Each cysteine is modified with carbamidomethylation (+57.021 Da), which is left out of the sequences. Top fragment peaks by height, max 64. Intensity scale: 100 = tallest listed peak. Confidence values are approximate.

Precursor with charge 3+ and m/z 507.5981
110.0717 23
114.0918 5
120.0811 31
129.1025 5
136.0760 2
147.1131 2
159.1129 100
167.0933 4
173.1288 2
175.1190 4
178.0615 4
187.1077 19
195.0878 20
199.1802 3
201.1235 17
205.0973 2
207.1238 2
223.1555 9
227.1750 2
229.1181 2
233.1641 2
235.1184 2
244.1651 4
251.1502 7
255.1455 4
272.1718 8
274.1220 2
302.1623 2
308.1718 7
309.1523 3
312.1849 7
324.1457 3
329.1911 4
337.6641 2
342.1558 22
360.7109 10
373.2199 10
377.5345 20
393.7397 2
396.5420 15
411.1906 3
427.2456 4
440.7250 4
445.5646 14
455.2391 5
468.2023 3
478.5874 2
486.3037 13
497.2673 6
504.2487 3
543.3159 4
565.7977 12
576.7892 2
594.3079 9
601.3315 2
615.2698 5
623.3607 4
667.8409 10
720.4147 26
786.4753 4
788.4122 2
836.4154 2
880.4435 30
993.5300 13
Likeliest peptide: SVFGHICPHLTPR, very strong, 99%
Chemical formula: C68H105N21O17S
Mass error: +0.4 ppm
Bond coverage: 12 of 12
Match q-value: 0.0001
Source protein: Myb-binding protein 1A (Mybbp1a, Q7TPV4)
Residues: 670-682
Neutral mass: 1519.772 Da
Fragment matches: 175.1190 [y1] | 272.1718 [y2] | 373.2199 [y3] | 486.3037 [y4] | 623.3607 [y5] | 312.1849 [y5^2] | 720.4147 [y6] | 360.7109 [y6^2] | 880.4435 [y7] | 440.7250 [y7^2] | 993.5300 [y8] | 497.2673 [y8^2] | 565.7977 [y9^2] | 594.3079 [y10^2] | 396.5420 [y10^3] | 667.8409 [y11^2] | 445.5646 [y11^3] | 478.5874 [y12^3] | 187.1077 [b2] | 255.1455 [y2-17] | 159.1129 [a2] | 167.0933 [internal GH-28] | 195.0878 [internal GH] | 205.0973 [internal FG] | 207.1238 [internal PH-28] | 223.1555 [internal HI-28] | 235.1184 [internal PH] | 251.1502 [internal HI] | 274.1220 [internal IC] | 308.1718 [internal GHI] | 342.1558 [internal FGH] | 455.2391 [internal FGHI] | 468.2023 [internal GHIC] | 110.0717 [Imm-H] | 120.0811 [Imm-F]

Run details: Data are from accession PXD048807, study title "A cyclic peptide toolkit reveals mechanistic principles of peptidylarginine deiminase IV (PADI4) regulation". Sampled organism(s): Mus musculus. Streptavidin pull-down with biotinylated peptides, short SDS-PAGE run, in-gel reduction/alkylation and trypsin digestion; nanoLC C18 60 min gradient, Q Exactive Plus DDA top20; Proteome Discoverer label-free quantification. The sample: strain: E14 mouse embryonic stem cells; material: cell lysate; genotype: stable expression of human PADI4; extract: cyclic peptide pull-down. Enzymatic digestion was performed using trypsin. The method of fragmentation was HCD.